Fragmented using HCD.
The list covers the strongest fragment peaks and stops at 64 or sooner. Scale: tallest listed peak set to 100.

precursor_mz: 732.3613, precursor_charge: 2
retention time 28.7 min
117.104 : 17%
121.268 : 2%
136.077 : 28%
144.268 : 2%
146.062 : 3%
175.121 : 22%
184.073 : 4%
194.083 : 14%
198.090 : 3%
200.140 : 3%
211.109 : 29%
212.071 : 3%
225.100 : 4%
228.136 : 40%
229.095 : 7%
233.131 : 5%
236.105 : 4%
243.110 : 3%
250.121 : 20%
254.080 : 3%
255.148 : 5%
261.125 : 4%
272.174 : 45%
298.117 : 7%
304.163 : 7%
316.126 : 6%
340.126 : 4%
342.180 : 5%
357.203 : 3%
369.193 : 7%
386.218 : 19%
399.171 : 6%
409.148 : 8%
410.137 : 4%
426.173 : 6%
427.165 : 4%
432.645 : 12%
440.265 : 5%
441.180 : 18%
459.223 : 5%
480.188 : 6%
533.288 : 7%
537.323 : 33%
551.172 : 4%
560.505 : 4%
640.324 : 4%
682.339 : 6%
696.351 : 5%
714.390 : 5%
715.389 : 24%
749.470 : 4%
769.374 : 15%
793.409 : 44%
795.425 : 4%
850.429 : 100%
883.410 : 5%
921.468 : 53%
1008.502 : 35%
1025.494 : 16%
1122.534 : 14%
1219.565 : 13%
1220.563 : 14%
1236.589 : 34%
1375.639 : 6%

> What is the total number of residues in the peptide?
13 amino acid residues.

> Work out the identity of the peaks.
- 136.077: Imm-Y
- 175.121: y1
- 200.140: a2
- 211.109: b2-NH3
- 228.136: b2
- 229.095: int. NN
- 233.131: int. PY-CO
- 243.110: int. QN
- 255.148: y2-NH3
- 261.125: int. PY
- 272.174: y2
- 298.117: int. NNS-H2O
- 316.126: int. NNS
- 342.180: b3
- 369.193: y3-NH3
- 386.218: y3
- 533.288: y4
- 696.351: y5
- 793.409: y6
- 850.429: y7
- 921.468: y8
- 1008.502: y9
- 1122.534: y10
- 1219.565: y11-NH3
- 1220.563: y11-NH3 isotope
- 1236.589: y11

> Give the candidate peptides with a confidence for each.
VQNNSAGPYFNPR
Confidence: confident, 99%

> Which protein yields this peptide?
Zinc finger matrin-type protein 3 (ZMAT3, Q9HA38), residues 215 to 227.

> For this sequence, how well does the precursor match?
Against the calculated m/z of 732.3549, the error is +8.7 ppm.

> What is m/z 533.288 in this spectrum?
m/z 533.288 is due to y4, that is, the last 4 residues (FNPR), charge 1+.

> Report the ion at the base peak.
For m/z 850.429, the assignment is y7: the last 7 residues (GPYFNPR), charge 1+.